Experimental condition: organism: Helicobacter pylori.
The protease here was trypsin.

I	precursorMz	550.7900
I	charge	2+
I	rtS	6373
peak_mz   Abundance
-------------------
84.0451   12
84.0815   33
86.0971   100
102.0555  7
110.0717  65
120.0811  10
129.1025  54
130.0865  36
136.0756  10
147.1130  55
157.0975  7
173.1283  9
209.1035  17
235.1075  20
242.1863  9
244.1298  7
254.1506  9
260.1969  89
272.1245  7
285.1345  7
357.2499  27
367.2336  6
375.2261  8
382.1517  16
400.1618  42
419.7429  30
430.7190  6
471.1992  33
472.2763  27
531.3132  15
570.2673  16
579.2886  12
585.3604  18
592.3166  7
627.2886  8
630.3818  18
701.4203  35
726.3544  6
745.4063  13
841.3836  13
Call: DFHAVGVDLK
Reliability: 0.99
Precursor error: -0.7 ppm
Explained intensity: 81%
Bonds covered: 8 of 9
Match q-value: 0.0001
Neutral mass: 1099.565 Da
Peak identities: 84.0815 -> imm K-NH3, 86.0971 -> imm L/I, 110.0717 -> imm H, 120.0811 -> imm F, 129.1025 -> y(1)-H2O, 130.0865 -> y(1)-NH3, 147.1130 -> y(1), 157.0975 -> int. VG, 209.1035 -> int. HA, 235.1075 -> a(2), 242.1863 -> y(2)-H2O, 260.1969 -> y(2), 272.1245 -> int. GVD, 285.1345 -> int. FH, 375.2261 -> y(3), 382.1517 -> b(3)-H2O, 400.1618 -> b(3), 419.7429 -> y(8)++, 471.1992 -> b(4), 531.3132 -> y(5), 570.2673 -> b(5), 627.2886 -> b(6), 630.3818 -> y(6), 701.4203 -> y(7), 726.3544 -> b(7), 841.3836 -> b(8)